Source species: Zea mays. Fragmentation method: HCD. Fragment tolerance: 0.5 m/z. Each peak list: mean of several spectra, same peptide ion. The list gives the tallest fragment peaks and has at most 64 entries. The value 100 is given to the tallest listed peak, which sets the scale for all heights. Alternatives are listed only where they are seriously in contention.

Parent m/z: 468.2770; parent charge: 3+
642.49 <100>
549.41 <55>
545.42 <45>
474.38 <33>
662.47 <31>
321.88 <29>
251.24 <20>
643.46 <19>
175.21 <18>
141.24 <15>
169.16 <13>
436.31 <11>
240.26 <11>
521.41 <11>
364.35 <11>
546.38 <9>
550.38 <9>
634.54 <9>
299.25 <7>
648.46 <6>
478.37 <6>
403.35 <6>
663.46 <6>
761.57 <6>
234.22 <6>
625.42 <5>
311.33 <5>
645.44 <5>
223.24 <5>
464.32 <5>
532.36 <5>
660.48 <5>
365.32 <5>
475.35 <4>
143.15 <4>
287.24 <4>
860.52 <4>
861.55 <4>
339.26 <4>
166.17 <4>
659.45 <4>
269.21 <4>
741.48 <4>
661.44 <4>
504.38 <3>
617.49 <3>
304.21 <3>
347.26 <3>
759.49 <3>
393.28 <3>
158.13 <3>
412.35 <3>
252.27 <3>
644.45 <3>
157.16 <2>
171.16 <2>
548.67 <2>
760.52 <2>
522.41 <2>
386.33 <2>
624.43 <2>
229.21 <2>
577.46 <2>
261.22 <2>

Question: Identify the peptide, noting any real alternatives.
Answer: IHLNALVPAAVER
Confidence: very strong

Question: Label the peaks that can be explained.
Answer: 175.21 (y1) | 304.21 (y2) | 403.35 (y3) | 474.38 (y4) | 545.42 (y5) | 642.49 (y6) | 321.88 (y6²⁺) | 741.48 (y7) | 251.24 (b2) | 364.35 (b3) | 478.37 (b4) | 549.41 (b5) | 662.47 (b6) | 761.57 (b7) | 157.16 (y1-H2O) | 287.24 (y2-NH3) | 386.33 (y3-NH3) | 532.36 (b5-NH3) | 223.24 (a2) | 521.41 (a5) | 634.54 (a6) | 475.35 (y4 13C) | 546.38 (y5 13C) | 643.46 (y6 13C) | 663.46 (b6 13C)

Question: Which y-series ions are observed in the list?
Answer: y1, y2, y3, y4, y5, y6 and y7.

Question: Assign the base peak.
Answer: The ion y6 accounts for m/z 642.49: the last 6 residues (PAAVER), charge 1+.

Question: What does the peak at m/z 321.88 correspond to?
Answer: The peak at m/z 321.88 is assigned to y6²⁺, which represents the last 6 residues (PAAVER), charge 2+.

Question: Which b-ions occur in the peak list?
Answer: b2, b3, b4, b5, b6 and b7.